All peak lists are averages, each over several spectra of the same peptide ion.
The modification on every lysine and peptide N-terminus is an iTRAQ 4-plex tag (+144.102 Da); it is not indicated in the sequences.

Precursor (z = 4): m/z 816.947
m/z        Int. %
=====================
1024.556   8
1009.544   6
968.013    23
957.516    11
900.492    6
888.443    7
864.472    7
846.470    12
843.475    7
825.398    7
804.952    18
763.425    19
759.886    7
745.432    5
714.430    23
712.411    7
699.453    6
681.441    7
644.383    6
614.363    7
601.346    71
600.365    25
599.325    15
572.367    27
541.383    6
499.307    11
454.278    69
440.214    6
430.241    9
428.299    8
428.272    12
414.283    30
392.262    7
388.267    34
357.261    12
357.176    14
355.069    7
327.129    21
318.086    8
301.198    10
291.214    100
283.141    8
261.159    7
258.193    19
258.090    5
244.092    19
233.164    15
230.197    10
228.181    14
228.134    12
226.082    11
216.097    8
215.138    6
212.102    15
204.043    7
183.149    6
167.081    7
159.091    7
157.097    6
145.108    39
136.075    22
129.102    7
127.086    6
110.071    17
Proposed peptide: IVGWYTTGSNIKPNDIFINEIFYK
Confidence: near certain
Theoretical neutral mass: 3263.7596 Da
Intensity explained: 73%
Bond coverage: 15 of 23
Assignments: 291.214 = y1, 601.346 = y3, 454.278 = y2, 145.108 = cleaved tag, 414.283 = b3, 572.367 = a4, 600.365 = b4, 968.013 = b15^2, 714.430 = y4, 136.075 = Y immonium, 327.129 = PND internal, 258.193 = b1, 763.425 = b5, 244.092 = NE internal, 804.952 = b12^2, 599.325 = KPND internal, 212.102 = PN internal, 233.164 = IF-28 internal, 357.176 = INE internal, 357.261 = b2, 846.470 = b6-18, 228.134 = NI internal, 957.516 = y6, 226.082 = NE-18 internal, 230.197 = a1, 1024.556 = b16^2, 216.097 = NE-28 internal, 159.091 = W immonium, 843.475 = y5, 129.102 = VG-28 internal, 261.159 = IF internal, 864.472 = b6, 157.097 = VG internal, 440.214 = PNDI internal

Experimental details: The specimen is from Plasmodium falciparum. Fragmentation was carried out by HCD.